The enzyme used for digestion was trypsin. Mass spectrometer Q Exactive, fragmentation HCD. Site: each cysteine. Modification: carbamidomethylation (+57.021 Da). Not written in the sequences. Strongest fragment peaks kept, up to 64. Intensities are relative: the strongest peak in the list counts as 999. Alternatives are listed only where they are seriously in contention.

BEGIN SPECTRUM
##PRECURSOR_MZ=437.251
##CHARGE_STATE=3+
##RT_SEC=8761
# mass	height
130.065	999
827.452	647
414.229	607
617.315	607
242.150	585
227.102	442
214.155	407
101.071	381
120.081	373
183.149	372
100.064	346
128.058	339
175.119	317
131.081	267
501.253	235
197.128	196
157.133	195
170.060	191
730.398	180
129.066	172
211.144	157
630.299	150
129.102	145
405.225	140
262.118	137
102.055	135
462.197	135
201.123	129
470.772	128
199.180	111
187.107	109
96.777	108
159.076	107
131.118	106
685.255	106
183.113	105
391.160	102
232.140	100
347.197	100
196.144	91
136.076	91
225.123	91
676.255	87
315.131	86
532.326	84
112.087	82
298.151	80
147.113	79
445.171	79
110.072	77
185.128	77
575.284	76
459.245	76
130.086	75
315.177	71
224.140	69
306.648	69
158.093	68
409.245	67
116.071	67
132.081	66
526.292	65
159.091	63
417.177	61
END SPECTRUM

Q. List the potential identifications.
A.
1) GALQIPIGTFHR [99%]

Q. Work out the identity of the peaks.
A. a2 = 101.071, immonium H = 110.072, immonium R-NH3 = 112.087, immonium F = 120.081, b2 = 129.066, int(GT-CO) = 131.081, int(AL-CO) = 157.133, y1-NH3 = 158.093, int(GT) = 159.076, y1 = 175.119, int(IP-CO) = 183.149, int(AL) = 185.128, int(IP) = 211.144, a3 = 214.155, b3-H2O = 224.140, b3 = 242.150, y7-H2O++ = 405.225, y7++ = 414.229, y3 = 459.245, y8++ = 470.772, y9-NH3++ = 526.292, y5 = 617.315, y6 = 730.398, y7 = 827.452

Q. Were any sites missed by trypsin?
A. No missed sites.

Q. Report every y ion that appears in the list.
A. y1, y3, y5, y6, y7 and y8.

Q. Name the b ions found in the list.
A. b2 and b3.